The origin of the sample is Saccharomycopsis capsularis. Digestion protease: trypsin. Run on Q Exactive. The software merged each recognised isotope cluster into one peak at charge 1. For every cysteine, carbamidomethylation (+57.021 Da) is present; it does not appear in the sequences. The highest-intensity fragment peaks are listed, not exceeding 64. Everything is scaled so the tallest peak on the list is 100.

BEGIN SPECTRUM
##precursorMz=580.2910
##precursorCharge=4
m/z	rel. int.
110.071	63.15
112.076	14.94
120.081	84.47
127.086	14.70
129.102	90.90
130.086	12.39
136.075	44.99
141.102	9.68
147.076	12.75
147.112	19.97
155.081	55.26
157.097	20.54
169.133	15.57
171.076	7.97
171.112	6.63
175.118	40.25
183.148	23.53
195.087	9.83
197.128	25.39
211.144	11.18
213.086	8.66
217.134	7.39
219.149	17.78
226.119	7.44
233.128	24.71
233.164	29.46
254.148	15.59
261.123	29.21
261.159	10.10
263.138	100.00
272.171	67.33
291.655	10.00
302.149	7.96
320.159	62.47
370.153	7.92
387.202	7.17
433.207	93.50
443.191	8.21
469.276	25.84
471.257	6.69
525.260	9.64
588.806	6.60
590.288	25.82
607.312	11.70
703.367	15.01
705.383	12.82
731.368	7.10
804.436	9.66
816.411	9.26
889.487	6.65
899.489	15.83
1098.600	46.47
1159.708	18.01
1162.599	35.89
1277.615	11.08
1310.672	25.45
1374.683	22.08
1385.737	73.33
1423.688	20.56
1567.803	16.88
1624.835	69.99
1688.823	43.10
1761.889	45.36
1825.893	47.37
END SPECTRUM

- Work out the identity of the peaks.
  110.07 [immonium H]; 120.08 [immonium F]; 175.12 [y1+]; 233.16 [a2+]; 261.16 [b2+]; 370.15 [TMH internal]; 525.26 [y8++]; 816.41 [y14++]; 1098.60 [y9-CH4SO+]; 1162.60 [y9+]; 1277.62 [y10+]; 1310.67 [y11-CH4SO+]; 1374.68 [y11+]; 1624.84 [y15-CH4SO+]; 1688.82 [y15+]; 1761.89 [y16-CH4SO+]; 1825.89 [y16+]

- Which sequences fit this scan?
  IFTMHGGLSPDLNSM(ox)EQIRR (0.99)

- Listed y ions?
  y1, y8, y9, y10, y11, y14, y15 and y16.

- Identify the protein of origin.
  Serine/threonine-protein phosphatase (DASC09_003850, A0AAV5QF20, Saccharomycopsis crataegensis), residues 169 to 188.

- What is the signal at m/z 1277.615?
  m/z 1277.615: y10+, the last 10 residues (DLNSMEQIRR), charge 1+.